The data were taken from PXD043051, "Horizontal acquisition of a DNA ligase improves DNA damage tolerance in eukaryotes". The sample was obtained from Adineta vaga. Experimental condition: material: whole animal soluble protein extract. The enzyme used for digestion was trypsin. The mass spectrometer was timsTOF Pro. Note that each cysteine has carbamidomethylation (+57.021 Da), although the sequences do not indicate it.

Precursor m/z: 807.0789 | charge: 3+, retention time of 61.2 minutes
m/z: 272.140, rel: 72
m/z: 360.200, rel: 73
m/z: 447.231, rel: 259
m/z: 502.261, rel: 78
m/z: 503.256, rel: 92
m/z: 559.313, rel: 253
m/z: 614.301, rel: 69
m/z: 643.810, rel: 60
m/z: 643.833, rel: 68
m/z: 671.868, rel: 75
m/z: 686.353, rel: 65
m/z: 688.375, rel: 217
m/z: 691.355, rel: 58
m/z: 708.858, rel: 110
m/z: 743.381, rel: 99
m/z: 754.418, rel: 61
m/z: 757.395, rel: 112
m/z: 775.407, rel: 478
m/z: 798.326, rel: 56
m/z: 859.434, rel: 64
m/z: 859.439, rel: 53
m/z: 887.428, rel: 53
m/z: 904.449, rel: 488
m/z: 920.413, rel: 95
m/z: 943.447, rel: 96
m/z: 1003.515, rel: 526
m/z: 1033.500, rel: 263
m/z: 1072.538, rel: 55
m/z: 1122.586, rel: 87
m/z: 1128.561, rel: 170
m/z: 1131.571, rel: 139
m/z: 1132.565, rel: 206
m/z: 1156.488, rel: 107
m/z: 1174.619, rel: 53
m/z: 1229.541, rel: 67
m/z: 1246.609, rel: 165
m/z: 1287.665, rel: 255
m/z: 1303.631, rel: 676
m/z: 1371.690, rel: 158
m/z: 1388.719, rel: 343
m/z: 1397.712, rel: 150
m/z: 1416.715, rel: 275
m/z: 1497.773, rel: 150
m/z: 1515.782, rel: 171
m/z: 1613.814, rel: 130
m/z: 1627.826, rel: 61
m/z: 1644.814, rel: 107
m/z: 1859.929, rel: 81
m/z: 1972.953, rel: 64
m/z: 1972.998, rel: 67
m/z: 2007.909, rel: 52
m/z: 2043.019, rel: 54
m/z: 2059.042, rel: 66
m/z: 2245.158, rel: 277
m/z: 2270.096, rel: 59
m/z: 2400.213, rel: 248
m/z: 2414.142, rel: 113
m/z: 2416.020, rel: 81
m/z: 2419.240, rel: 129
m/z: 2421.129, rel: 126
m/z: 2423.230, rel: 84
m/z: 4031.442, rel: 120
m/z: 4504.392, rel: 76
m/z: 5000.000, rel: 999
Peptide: SSPQDKYNLVNGIVESQISANR (secure, 99%)
Mods: none; Formula: C102H167N31O37; Mass error: +0.4 ppm; Bond coverage: 13 of 21; Precursor neutral mass: 2418.215 Da; Order not shown by the fragments: P3-N8, A20-R22
Peak identities: 360.200 is y3 +ANR; 447.231 is y4 +S; 688.375 is y6 +QI; 775.407 is y7 +S; 904.449 is y8 +E; 1003.515 is y9 +V; 502.261 is y9++; 1287.665 is y12 +NGI; 2245.158 is y20; 920.413 is b8; 1033.500 is b9 +L; 1132.565 is b10 +V; 1246.609 is b11 +N; 1303.631 is b12 +G; 1416.715 is b13 +I; 708.858 is b13++; 1515.782 is b14 +V; 1644.814 is b15 +E; 1859.929 is b17 +SQ; 1972.998 is b18 +I; 757.395 is y7-H2O; 887.428 is y8-NH3; 643.810 is b12-NH3++; 1497.773 is b14-H2O; 2043.019 is b19-NH3; 1388.719 is a13